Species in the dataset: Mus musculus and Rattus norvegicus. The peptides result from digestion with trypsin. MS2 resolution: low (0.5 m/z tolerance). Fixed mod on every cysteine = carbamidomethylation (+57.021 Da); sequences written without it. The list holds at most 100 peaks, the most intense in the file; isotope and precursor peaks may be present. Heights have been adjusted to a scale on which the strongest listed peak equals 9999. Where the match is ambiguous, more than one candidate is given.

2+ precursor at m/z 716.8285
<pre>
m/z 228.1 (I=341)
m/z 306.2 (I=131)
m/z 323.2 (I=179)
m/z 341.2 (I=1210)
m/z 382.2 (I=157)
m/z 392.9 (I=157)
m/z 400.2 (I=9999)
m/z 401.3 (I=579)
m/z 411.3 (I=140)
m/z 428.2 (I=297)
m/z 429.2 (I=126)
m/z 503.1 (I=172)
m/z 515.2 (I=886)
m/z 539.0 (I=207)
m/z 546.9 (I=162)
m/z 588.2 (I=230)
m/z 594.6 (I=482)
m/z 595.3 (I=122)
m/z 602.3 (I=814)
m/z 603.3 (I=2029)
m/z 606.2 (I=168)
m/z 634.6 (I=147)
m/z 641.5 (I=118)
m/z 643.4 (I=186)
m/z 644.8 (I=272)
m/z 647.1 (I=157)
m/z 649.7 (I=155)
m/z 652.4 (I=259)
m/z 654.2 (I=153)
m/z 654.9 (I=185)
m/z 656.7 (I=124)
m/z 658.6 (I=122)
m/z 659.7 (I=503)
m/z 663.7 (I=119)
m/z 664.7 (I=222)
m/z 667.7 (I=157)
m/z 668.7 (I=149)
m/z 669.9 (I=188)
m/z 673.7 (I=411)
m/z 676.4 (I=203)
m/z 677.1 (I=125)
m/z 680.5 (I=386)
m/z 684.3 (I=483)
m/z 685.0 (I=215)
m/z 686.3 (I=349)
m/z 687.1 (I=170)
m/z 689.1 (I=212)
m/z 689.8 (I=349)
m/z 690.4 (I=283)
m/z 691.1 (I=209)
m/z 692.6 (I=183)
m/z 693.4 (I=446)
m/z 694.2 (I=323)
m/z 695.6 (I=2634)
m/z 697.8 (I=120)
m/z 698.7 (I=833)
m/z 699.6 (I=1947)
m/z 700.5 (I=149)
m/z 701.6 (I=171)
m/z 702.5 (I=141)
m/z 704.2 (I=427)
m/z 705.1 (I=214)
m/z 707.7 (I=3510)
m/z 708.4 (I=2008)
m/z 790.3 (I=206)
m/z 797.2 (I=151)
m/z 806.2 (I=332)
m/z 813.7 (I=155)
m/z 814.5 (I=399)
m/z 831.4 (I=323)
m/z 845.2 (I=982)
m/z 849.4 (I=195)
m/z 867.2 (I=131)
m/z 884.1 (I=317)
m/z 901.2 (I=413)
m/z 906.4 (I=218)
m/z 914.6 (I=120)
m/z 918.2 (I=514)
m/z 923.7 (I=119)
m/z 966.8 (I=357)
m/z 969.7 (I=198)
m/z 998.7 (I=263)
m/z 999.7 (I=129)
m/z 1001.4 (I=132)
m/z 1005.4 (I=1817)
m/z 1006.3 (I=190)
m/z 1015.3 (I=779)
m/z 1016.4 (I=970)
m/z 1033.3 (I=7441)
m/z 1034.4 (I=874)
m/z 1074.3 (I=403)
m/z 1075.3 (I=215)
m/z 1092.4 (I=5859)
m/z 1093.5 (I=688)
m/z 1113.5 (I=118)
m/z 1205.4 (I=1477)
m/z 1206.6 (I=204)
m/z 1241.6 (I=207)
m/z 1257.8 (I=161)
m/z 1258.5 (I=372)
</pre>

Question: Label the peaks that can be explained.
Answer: b_3 (341.2) | y_4 (400.2) | y_4 isotope (401.3) | b_4 (428.2) | y_5 (515.2) | b_5 (588.2) | y_6 (602.3) | y_11^2+ (603.3) | parent-H2O^2+ (707.7) | b_7 (831.4) | y_8 (845.2) | b_8-NH3 (901.2) | b_8 (918.2) | y_9 (1005.4) | y_9 isotope (1006.3) | b_9-H2O (1015.3) | b_9-NH3 (1016.4) | b_9 (1033.3) | b_9 isotope (1034.4) | y_10-H2O (1074.3) | y_10 (1092.4) | y_10 isotope (1093.5) | y_11 (1205.4) | y_11 isotope (1206.6) | b_12-NH3 (1241.6) | b_12 (1258.5)

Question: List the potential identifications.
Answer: NLLSCENSDPGAR, 0.99